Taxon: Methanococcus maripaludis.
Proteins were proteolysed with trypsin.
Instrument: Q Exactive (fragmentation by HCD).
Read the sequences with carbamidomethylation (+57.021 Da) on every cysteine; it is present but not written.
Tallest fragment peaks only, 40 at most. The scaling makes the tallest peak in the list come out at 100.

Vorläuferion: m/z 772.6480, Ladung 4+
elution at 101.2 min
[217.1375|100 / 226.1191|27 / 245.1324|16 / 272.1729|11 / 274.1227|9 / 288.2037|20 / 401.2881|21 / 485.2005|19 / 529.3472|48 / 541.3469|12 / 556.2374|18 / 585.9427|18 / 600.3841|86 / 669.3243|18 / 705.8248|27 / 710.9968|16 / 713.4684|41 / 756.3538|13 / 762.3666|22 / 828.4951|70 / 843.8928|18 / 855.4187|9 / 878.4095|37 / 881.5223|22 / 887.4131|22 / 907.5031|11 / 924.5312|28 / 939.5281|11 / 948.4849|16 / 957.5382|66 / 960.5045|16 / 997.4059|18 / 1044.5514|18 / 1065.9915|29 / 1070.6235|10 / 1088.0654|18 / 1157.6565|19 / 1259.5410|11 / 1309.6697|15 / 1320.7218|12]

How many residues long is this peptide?
The peptide is 28 residues long.

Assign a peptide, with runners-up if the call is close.
1) MIPQGSDAISPAPHHDIYSIEDLAQLIR | 99%

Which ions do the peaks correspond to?
217.1375 (a2), 600.3841 (y5), 828.4951 (y7), 957.5382 (y8), 529.3472 (y4), 713.4684 (y6), 226.1191 (int(PQ)), 401.2881 (y3), 288.2037 (y2), 485.2005 (int(PQGSD)), 1157.6565 (y10), 1044.5514 (y18²⁺), 556.2374 (int(PQGSDA)), 1088.0654 (y19²⁺), 948.4849 (y26³⁺), 960.5045 (y16²⁺), 245.1324 (b2), 1309.6697 (y24²⁺), 1320.7218 (y11), 939.5281 (y8-H2O), 1070.6235 (y9)

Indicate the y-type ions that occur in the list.
y2, y3, y4, y5, y6, y7, y8, y9, y10, y11, y16, y18, y19, y24 and y26.

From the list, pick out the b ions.
b2.

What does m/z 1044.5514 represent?
m/z 1044.5514 = y18²⁺; the last 18 residues (PAPHHDIYSIEDLAQLIR), charge 2+.